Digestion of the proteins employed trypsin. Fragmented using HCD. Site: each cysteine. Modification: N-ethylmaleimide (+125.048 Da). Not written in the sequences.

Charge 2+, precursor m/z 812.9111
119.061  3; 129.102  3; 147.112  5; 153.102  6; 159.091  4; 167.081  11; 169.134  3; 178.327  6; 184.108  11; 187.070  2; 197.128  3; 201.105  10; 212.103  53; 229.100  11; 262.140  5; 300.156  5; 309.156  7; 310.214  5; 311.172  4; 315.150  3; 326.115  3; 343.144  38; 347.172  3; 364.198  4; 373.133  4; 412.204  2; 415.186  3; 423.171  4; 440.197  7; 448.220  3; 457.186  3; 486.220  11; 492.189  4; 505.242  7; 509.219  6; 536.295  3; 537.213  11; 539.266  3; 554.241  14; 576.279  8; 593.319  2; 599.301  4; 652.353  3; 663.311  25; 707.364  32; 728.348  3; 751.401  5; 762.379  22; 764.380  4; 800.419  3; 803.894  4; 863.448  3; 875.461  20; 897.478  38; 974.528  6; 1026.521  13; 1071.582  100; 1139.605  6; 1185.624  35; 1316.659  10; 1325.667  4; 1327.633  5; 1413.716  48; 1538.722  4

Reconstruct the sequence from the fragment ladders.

Precursor m/z 812.9111 at 2+ works out to 1623.808 Da neutral mass.

y series, C-terminal residue first, counted from water plus a proton (19.018):
y1 147.112: +128.094 = K
y2 262.140: +115.028 = D
y3 448.220: +186.080 = W
y4 505.242: +57.022 = G
y5 576.279: +71.037 = A
y6 663.311: +87.032 = S
y7 762.379: +99.068 = V
y8 875.461: +113.082 = L/I
y9 974.528: +99.067 = V
y10 1071.582: +97.054 = P
y11 1185.624: +114.042 = N
y12 1316.659: +131.035 = M
y13 1413.716: +97.057 = P
Between the last y ion and the whole peptide (MH+): 211.10 = possibly N + P

b series | from N-terminus | start H+ (1.007):
b2 212.103: +211.096 = possibly N + P
b3 309.156: +97.053 = P
b4 440.197: +131.041 = M
b5 554.241: +114.044 = N
b ion 863.448: +309.207 = an unresolved gap

Combined: [211.096 Da]PMNPVLVSAGWDK. These steps give only the mass of each gap. Leu and Ile weigh the same, so both are written L.

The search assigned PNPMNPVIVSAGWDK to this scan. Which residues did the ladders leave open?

PN weighs 211.096, for the gap of 211.096.
Calculated mass 1623.808 Da; observed 1623.808 Da.

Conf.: firm, 99%
Assigned peaks: 129.102 [y_1-H2O], 147.112 [y_1], 159.091 [immonium W], 169.134 [int(PV-CO)], 184.108 [a_2], 197.128 [int(PV)], 201.105 [int(PM-CO)], 212.103 [b_2], 229.100 [int(PM)], 262.140 [y_2], 309.156 [b_3], 310.214 [int(PVI)], 311.172 [int(NPV)], 343.144 [int(NPM)], 412.204 [a_4], 423.171 [b_4-NH3], 440.197 [b_4], 448.220 [y_3], 457.186 [int(NPMN)], 505.242 [y_4], 536.295 [y_10^2], 537.213 [b_5-NH3], 539.266 [int(PMNPV)], 554.241 [b_5], 576.279 [y_5], 593.319 [y_11^2], 652.353 [int(PMNPVI)], 663.311 [y_6], 707.364 [y_13^2], 762.379 [y_7], 764.380 [y_14^2], 863.448 [b_8], 875.461 [y_8], 974.528 [y_9], 1071.582 [y_10], 1185.624 [y_11], 1316.659 [y_12], 1413.716 [y_13]